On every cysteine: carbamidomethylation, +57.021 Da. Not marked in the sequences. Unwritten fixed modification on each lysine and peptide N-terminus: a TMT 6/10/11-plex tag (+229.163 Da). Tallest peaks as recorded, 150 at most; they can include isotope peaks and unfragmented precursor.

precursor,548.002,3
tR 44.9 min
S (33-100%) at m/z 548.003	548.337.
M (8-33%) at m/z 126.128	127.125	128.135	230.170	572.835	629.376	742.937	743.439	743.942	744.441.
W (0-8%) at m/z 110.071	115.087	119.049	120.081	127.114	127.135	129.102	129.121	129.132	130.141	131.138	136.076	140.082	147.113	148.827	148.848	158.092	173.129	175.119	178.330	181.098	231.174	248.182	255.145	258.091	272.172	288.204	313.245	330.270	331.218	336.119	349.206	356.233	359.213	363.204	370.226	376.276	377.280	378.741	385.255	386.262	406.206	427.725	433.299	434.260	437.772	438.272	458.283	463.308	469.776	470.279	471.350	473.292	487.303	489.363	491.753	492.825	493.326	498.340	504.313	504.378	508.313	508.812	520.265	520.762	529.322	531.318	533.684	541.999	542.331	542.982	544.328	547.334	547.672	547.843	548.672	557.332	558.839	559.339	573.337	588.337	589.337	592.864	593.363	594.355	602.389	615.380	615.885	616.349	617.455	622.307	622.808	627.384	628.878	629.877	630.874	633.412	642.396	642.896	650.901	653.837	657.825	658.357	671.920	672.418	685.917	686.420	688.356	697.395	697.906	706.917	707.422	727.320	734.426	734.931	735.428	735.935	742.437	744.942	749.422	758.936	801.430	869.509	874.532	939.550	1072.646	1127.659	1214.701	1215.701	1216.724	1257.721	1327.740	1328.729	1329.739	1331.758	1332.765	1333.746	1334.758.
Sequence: EVAEKELLPR (confident)
Mods: only the fixed ones; Monoisotopic mass: 1640.9867 Da; Backbone bonds with an ion: 9 of 9; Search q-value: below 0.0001; From protein: PH-interacting protein (PHIP, Q8WWQ0); Residues: 38-47; Species: Homo sapiens
Matched peaks:
126.128: reporter ion
127.125: reporter ion
127.135: reporter ion
128.135: reporter ion
129.132: reporter ion
130.141: reporter ion
131.138: reporter ion
158.092: y1-NH3
175.119: y1
230.170: tag ion
231.174: tag ion iso1
255.145: y2-NH3
272.172: y2
331.218: a1
359.213: b1
385.255: y3
458.283: b2
492.825: y6++
493.326: y6++ iso1
498.340: y4
508.313: b5++
508.812: b5++ iso1
529.322: b3
541.999: prec-H2O+++
542.331: prec-H2O+++ iso1
548.003: prec+++
548.337: prec+++ iso1
548.672: prec+++ iso2
572.835: b6++
573.337: b6++ iso1
592.864: y8++
593.363: y8++ iso1
616.349: internal-EKE
627.384: y5
629.376: b7++
629.877: b7++ iso1
642.396: y9++
642.896: y9++ iso1
658.357: b4
685.917: b8++
686.420: b8++ iso1

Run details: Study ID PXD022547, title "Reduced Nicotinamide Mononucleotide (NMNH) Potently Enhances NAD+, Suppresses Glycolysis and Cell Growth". Organism(s): Homo sapiens. Experimental condition: material: cultured cells. Digestion: trypsin. The spectra come from Orbitrap Fusion Lumos, and fragmentation was by HCD.